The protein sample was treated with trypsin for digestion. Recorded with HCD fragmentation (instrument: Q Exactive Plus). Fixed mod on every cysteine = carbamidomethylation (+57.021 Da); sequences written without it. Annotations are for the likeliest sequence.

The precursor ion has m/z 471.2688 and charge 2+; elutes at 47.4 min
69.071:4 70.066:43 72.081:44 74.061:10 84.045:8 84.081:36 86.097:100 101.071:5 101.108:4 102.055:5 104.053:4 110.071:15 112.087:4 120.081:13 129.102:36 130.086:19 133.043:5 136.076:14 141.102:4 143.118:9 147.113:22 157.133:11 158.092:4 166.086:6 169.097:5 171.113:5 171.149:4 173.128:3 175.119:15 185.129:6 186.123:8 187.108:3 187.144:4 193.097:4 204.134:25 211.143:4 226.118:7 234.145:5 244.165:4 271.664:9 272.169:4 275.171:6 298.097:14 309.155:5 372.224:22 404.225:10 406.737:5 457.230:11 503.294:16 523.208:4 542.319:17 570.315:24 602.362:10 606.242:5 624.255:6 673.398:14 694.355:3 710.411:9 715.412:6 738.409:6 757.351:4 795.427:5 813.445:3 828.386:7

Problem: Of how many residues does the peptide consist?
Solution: It contains 8 residues.

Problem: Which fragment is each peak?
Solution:
86.10,immonium L/I
70.07,immonium P
84.08,immonium K-NH3
129.10,y1-H2O
204.13,y2
570.32,b4
147.11,y1
372.22,y4
130.09,y1-NH3
542.32,a4
457.23,b3
710.41,a6
186.12,y2-H2O
226.12,int PAG
738.41,b6
275.17,y3
795.43,b7
112.09,immonium R-NH3
101.11,immonium K
187.11,y2-NH3

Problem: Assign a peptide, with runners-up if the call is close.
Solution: RNWIPAGK
Est. probability: 99%
Alternative assignments: nothing close
Looks chimeric with: CHPQTIAVVQTR/3 at m/z 470.58, with y1 175.12, b2 298.10, y3 404.23, y4 503.29, b4 523.21, y5 602.36, b5 624.26, y6 673.40